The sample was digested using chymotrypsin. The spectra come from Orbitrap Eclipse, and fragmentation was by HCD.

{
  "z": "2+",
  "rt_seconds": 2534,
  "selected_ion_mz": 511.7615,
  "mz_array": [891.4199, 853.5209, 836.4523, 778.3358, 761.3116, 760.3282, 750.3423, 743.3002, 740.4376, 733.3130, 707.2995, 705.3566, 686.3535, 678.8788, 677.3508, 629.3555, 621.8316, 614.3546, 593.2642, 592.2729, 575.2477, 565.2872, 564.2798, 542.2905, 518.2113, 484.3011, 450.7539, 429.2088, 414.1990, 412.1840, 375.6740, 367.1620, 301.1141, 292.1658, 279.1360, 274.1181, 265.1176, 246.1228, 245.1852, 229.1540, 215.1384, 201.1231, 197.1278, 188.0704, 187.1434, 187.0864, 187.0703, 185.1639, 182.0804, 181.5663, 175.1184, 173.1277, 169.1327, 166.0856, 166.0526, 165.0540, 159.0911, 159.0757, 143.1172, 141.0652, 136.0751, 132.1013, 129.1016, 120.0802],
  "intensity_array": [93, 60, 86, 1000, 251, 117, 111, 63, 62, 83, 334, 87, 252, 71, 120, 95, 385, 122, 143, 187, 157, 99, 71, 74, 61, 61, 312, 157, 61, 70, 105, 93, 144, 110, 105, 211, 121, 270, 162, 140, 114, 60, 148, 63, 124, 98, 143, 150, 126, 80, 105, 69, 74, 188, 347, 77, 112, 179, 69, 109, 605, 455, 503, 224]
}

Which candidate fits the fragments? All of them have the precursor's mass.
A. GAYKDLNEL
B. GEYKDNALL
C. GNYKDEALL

GEYKDNALL, labeled B. The b and y ions that match come to 2 for A, 8 for B and 5 for C.

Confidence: 99%
Assignments: y1 132.1013, imm(Y) 136.0751, a2 159.0757, b2 187.0703, y2 245.1852, internal DNA 301.1141, internal DNAL 414.1990, internal KDNA 429.2088, b5-H2O 575.2477, b5 593.2642, b6 707.2995, a7 750.3423, b7-H2O 760.3282, b7-NH3 761.3116, b7 778.3358, y7 836.4523, b8 891.4199